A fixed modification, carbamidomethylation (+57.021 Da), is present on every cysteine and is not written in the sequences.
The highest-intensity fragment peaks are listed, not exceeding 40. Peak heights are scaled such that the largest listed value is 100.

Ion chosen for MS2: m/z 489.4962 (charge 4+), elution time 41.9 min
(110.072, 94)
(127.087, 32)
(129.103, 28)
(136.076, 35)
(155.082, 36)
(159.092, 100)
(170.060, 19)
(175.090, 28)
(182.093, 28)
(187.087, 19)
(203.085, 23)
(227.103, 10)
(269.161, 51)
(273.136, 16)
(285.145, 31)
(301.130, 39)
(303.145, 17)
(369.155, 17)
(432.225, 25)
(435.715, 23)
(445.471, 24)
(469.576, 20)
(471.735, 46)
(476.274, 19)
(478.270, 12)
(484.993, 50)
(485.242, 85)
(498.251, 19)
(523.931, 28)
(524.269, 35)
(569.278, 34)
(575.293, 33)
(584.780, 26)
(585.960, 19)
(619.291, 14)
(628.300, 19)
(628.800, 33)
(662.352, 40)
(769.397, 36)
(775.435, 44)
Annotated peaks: 269.161 = y2+ +HL | 432.225 = y3+ +Y | 569.278 = y4+ +H | 285.145 = y4++ | 769.397 = y6+ +SL | 498.251 = y8++ +PE | 469.576 = y12+++ | 523.931 = y13+++ +Y | 585.960 = y14+++ +W | 182.093 = b2-H2O+ | 369.155 = b3-NH3+ | 471.735 = b8-H2O++ | 584.780 = b10-H2O++ | 628.300 = b11-H2O++ | 484.993 = parent-H2O++++ | 485.242 = parent-NH3++++ | 227.103 = PE internal | 273.136 = HY-CO internal | 301.130 = HY internal | 110.072 = Imm-H | 136.076 = Imm-Y | 159.092 = Imm-W | 524.269 = y13+++ 13C
First choice: QAWYRPASPESLHYHL
Confidence in the match: 99%
Intensity explained: 66% | Protein's organism: Homo sapiens | Neutral mass: 1953.956 Da | Order not fixed by the main ion series: Q1-A2, R5-S8, P9-E10, S11-L12, H15-L16

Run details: Sample organism: Homo sapiens. Precursor fragmentation: HCD.